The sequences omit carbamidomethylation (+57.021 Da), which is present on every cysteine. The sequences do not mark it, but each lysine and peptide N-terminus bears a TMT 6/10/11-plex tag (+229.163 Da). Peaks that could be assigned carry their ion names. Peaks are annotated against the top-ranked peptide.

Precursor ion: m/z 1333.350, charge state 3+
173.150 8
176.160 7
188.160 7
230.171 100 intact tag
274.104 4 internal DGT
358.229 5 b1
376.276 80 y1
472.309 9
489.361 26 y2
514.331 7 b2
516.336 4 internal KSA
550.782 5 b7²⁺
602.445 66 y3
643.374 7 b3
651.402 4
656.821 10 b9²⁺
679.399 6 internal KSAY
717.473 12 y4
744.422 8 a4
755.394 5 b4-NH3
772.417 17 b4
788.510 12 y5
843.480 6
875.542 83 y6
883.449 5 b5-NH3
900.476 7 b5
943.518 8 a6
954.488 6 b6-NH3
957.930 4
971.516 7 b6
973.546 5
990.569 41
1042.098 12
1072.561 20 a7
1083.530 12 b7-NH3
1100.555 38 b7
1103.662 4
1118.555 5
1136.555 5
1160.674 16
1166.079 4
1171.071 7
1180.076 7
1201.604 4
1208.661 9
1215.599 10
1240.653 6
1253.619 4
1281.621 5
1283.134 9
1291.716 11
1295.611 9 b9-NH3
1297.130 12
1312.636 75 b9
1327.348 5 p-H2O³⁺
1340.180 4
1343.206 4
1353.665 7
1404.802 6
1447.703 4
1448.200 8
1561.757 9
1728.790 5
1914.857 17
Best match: QREEQAEPDGTEDADKSAYLM(ox)GLNSADLLK
Posterior probability: 90%
Lower-ranked matches: nothing close
Modified residues: oxidation on M21 | Theoretical neutral mass: 3997.0195 Da | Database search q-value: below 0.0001 | Species: Mus musculus

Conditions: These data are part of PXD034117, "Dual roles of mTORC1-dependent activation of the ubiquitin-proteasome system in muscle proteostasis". Sample source (organism): Mus musculus. Conditions of this sample: material: skeletal muscle. The sample was digested using trypsin. Which instrument? Q Exactive HF.